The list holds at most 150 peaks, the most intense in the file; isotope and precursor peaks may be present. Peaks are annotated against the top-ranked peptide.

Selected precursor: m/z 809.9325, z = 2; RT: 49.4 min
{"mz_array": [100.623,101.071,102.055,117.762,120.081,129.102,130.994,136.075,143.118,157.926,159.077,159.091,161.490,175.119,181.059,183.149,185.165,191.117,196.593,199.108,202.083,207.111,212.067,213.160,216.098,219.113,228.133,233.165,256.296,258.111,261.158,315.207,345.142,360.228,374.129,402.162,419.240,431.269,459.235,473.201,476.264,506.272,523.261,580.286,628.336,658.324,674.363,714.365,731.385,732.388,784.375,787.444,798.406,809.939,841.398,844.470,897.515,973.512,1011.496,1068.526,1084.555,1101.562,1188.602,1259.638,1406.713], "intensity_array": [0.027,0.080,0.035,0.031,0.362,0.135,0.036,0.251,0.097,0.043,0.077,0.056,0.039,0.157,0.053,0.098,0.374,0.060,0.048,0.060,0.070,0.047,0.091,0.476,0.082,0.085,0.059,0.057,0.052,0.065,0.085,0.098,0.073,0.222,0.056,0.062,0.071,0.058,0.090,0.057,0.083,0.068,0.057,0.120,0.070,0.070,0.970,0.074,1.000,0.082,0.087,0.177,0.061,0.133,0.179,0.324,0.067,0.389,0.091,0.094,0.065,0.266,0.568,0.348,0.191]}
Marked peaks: 175.12: y1, 419.24: y3, 506.27: y4, 674.36: y6, 787.44: y7, 973.51: y8, 1101.56: y9, 1188.60: y10, 1259.64: y11, 1406.71: y12, 213.16: b2, 360.23: b3, 431.27: b4, 185.17: a2, 809.94: precursor^2, 159.08: AS internal, 191.12: FA-CO internal, 216.10: SQ internal, 219.11: FA internal, 233.17: LF-CO internal, 261.16: LF internal, 402.16: SQE(cam) internal, 473.20: ASQE(cam) internal, 101.07: imm Q, 120.08: imm F
Best hit: VLFASQE(cam)IPASPFR (confidence 60%)

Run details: In terms of species, the sample is from Mus musculus. Sample conditions: material: keratinocytes; genotype: Cre-inducible TurboID-MAP3K1 transgenic. The proteins underwent trypsin digestion. The peptide ions were fragmented by HCD; the mass spectrometer was Orbitrap Eclipse.